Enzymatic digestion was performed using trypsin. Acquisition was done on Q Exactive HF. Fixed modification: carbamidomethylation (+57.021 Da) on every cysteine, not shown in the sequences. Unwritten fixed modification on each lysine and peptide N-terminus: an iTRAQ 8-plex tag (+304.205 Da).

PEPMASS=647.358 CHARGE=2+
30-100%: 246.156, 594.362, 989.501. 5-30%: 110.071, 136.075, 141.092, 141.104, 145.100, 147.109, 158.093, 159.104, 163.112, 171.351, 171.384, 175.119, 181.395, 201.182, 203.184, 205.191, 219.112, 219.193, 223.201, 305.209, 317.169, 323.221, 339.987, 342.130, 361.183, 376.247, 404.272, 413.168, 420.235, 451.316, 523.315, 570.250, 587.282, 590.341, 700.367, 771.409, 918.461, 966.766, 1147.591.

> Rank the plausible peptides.
AFALPEDAR
How sure: confident

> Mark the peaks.
175.119 -> y1, 246.156 -> y2, 361.183 -> y3, 587.282 -> y5, 700.367 -> y6, 771.409 -> y7, 918.461 -> y8, 376.247 -> b1, 523.315 -> b2, 594.362 -> b3, 158.093 -> y1-17, 570.250 -> y5-17, 219.112 -> internal FA, 342.130 -> internal PED, 413.168 -> internal PEDA